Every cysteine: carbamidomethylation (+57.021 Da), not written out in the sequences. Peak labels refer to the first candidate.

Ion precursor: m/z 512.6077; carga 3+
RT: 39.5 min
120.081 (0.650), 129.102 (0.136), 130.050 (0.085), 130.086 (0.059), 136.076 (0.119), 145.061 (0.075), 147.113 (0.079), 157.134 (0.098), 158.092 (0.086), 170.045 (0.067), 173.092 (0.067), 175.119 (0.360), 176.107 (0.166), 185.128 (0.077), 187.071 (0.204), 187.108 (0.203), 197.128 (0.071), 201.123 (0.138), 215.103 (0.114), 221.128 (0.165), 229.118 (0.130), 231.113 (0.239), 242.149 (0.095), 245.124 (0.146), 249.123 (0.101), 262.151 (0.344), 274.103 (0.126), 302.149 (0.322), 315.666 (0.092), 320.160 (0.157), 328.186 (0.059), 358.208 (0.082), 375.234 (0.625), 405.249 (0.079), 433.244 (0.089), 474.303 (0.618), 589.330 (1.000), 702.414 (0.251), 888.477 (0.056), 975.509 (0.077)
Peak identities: 175.119: y1; 262.151: y2; 375.234: y3; 474.303: y4; 589.330: y5; 702.414: y6; 888.477: y8; 975.509: y9; 249.123: b2; 320.160: b3; 433.244: b4; 158.092: y1-NH3; 245.124: y2-NH3; 358.208: y3-NH3; 231.113: b2-H2O; 302.149: b3-H2O; 221.128: a2; 405.249: a4; 145.061: internal SG; 157.134: internal AL-CO; 173.092: internal TA; 185.128: internal AL; 187.071: internal GE; 187.108: internal DV-CO; 201.123: internal LS; 215.103: internal DV; 229.118: internal ID; 242.149: internal LQ; 274.103: internal SGE; 328.186: internal IDV; 120.081: Imm-F
Candidate peptides: {"FTALQSGEIDVLSR": "near certain"}
Mass error: +1.4 ppm
Source protein: General L-amino acid-binding periplasmic protein (aapJ, B6EHS9)
Protein positions: 92-105
Precursor neutral mass: 1534.801 Da

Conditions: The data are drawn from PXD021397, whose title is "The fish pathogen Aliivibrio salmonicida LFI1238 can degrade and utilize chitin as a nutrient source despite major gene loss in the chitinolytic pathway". The sample under study is from Aliivibrio salmonicida LFI1238. Enzymatic digestion was performed using trypsin. Instrument: Q Exactive; fragmentation: HCD.